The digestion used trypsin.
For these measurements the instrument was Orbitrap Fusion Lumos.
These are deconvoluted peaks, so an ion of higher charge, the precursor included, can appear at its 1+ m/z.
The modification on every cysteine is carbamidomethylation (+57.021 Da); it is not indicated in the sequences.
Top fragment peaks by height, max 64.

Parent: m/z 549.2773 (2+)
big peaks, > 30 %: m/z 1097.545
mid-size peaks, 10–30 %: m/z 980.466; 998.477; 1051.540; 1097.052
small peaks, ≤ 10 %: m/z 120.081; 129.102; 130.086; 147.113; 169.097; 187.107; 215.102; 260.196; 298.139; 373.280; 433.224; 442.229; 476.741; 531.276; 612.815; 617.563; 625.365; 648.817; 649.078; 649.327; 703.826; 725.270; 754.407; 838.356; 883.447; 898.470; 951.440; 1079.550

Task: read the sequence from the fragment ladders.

The precursor m/z of 549.2773 at charge 2+ translates to a neutral mass of 1096.540 Da.

y fragments, read from the C-terminus, starting with one water and one proton (19.018):
y1 147.113: +128.095 = K
y2 260.196: +113.083 = L/I
y3 373.280: +113.084 = L/I
y5 625.365: +252.085 = a gap, perhaps D + H
y6 754.407: +129.042 = E
y7 883.447: +129.040 = E
y8 998.477: +115.030 = a gap consistent with D
Subtract the last y ion from the whole peptide (MH+): 99.07 = V

From a start of one proton (1.007), the b ions read from the N-terminal end:
b2 215.102: +214.095 = a gap, perhaps D + V
b ion 725.270: +510.168 = an open gap
b ion 838.356: +113.086 = L/I
b ion 951.440: +113.084 = L/I
The gap from the last b ion to the whole peptide (MH+, less water) is 128.10, which corresponds to K

Partial sequence: V[115.030]EE[252.085]LLK. L is written for L/I.

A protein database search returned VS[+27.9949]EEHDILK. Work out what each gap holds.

115.030 = S[+27.9949] (calculated 115.027)
252.085 = HD (calculated 252.086)
Total: 1096.540 Da calculated, 1096.540 Da from the precursor.

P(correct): 90%
Fragment annotation: y1 147.11 | y2 260.20 | y3 373.28 | y5 625.37 | y6 754.41 | y7 883.45 | y7²⁺ 442.23 | y8 998.48 | b2 215.10 | b6 725.27 | b7 838.36 | b8 951.44 | y1-H2O 129.10 | y1-NH3 130.09 | y7-H2O²⁺ 433.22 | y8-H2O 980.47 | a2 187.11 | prec 1097.55